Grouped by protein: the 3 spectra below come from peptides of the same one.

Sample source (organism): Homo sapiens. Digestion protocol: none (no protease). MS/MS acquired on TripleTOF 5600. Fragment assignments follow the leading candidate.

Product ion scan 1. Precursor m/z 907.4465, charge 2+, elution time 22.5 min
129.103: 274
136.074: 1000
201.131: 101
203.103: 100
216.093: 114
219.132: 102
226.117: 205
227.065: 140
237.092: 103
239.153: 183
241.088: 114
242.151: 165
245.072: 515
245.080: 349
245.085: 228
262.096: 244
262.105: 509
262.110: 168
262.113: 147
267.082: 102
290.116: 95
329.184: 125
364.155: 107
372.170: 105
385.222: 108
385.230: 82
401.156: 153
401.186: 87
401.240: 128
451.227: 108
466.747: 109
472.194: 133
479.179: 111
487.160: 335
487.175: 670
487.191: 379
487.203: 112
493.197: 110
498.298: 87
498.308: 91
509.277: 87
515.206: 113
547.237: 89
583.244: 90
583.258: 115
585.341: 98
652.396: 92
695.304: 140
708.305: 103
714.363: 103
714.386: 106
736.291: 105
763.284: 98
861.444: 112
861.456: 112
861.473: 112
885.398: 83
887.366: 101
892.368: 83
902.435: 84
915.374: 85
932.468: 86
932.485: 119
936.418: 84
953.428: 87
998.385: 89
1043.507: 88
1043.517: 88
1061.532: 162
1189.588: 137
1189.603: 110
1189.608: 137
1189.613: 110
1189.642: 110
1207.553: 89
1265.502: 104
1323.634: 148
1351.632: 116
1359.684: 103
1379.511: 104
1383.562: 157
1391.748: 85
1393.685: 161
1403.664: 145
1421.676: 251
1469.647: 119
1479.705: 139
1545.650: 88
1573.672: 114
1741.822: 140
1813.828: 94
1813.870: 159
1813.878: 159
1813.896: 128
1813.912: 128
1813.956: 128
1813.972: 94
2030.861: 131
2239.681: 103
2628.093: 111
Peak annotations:
136.074: imm Y
262.105: y2
245.080: y2-NH3
1421.676: b13-H2O
1061.532: b10
1813.870: parent
1189.588: b11
329.184: int. NLT
932.485: b9
861.444: b8
466.747: b9^2+
385.222: b4
364.155: int. TDF
714.386: b7
498.308: b5
1043.517: b10-H2O
953.428: y8
Peptide call: AAKNLTDFAEQYSIQD
Assignment confidence: 99%
Other possibilities: none found

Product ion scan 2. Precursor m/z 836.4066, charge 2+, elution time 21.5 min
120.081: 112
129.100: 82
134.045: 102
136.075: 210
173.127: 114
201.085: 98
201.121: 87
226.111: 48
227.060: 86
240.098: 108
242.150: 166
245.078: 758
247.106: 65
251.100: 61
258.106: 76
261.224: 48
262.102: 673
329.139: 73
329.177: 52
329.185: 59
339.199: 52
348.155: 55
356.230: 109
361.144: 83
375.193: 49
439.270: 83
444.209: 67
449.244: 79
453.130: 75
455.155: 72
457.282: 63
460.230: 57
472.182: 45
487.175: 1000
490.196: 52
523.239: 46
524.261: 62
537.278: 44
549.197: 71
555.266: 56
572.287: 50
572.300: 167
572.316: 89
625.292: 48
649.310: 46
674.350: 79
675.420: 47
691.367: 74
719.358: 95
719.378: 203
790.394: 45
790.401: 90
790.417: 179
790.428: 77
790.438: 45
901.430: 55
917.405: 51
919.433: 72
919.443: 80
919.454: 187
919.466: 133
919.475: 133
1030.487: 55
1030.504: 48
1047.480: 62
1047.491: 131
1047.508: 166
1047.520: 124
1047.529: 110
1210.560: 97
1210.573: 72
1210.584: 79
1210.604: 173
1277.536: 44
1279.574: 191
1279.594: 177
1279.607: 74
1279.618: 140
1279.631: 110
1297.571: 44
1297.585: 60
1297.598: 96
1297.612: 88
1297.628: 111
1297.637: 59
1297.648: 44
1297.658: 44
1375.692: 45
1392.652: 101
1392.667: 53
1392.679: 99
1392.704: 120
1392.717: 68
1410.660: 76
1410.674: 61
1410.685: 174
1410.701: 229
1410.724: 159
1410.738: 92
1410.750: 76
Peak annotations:
245.078: y2-NH3
262.102: y2
136.075: imm Y
719.378: b6
919.454: b8
790.417: b7
1279.594: b11-H2O
1410.685: b12
572.300: b5
1047.508: b9
120.081: imm F
356.230: b3
134.045: y1
1392.679: b12-H2O
1297.612: b11
439.270: b4-H2O
1210.573: b10
444.209: y4-H2O
457.282: b4
524.261: b9^2+
329.185: int. NLT
460.230: b8^2+
555.266: b5-NH3
348.155: int. FAE
901.430: b8-H2O
1030.487: b9-NH3
339.199: b3-NH3
375.193: y3
625.292: y5
649.310: b11^2+
Peptide call: KNLTDFAEQYSIQD
Assignment confidence: 99%
Other possibilities: none found

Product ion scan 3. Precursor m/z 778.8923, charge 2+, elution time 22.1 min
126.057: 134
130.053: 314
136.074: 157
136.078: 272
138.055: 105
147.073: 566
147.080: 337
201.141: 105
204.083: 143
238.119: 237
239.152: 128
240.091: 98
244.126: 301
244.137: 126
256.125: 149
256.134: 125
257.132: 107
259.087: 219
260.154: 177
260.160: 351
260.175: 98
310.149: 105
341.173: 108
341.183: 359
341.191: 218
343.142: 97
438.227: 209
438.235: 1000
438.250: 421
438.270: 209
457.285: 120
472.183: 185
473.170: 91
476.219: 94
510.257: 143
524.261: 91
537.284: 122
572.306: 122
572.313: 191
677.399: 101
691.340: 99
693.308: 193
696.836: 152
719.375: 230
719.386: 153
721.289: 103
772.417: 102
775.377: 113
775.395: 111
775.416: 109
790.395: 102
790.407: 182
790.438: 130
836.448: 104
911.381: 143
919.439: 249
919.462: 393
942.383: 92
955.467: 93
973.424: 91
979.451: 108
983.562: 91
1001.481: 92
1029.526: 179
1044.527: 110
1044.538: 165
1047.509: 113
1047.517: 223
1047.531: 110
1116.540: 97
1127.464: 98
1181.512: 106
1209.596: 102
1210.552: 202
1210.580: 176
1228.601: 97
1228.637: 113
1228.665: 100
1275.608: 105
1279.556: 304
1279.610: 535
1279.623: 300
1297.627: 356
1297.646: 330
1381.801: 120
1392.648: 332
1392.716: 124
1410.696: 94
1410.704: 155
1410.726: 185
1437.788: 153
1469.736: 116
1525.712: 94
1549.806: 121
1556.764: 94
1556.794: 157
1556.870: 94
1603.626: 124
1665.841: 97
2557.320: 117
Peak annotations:
147.073: y1
1279.610: b11-H2O
919.462: b8
1297.627: b11
260.160: y2
1392.648: b12-H2O
130.053: y1-NH3
719.375: b6
790.407: b7
1029.526: b9-H2O
1210.580: b10
136.074: imm Y
696.836: b12-H2O^2+
510.257: y4
572.306: b5
457.285: b4
1047.509: b9
772.417: b7-H2O
476.219: int. FAEQ
1556.764: parent
1410.696: b12
524.261: b9^2+
Peptide call: KNLTDFAEQYSIQ
Assignment confidence: 99%
Other possibilities: none found

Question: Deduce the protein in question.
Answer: Apolipoprotein B-100 (APOB, P04114).